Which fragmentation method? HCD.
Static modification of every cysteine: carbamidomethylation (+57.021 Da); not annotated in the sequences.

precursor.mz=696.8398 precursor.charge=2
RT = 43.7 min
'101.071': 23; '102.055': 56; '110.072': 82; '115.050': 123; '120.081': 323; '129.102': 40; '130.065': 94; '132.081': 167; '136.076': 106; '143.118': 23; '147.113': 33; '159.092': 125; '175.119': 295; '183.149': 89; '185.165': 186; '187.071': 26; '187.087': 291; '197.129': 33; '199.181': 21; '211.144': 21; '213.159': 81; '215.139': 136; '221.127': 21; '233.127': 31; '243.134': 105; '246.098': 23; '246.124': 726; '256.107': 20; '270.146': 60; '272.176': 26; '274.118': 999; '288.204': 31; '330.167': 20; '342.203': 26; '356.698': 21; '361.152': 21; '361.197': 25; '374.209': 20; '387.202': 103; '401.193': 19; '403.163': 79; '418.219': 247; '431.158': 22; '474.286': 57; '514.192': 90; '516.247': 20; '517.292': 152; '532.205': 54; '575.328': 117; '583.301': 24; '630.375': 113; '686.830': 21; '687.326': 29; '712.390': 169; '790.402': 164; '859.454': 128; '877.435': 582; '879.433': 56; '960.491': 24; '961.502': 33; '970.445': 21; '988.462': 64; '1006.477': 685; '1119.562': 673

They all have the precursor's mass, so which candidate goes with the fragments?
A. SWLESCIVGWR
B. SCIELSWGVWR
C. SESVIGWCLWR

(A)
How many b and y ions match? 12 for A, 5 for B and 3 for C.

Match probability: 0.99
Fragment ions:
ion	m/z
y1	175.119
y2	361.197
y3	418.219
y4	517.292
y5	630.375
y6	790.402
y7	877.435
y8	1006.477
y9	1119.562
b2	274.118
b3	387.202
b4	516.247
y3-NH3	401.193
y8-H2O	988.462
b2-H2O	256.107
a2	246.124
internal-IV-CO	185.165
internal-IV	213.159
internal-LE-CO	215.139
internal-LE	243.134
internal-LES	330.167
internal-SCI	361.152
imm. E	102.055
imm. W	159.092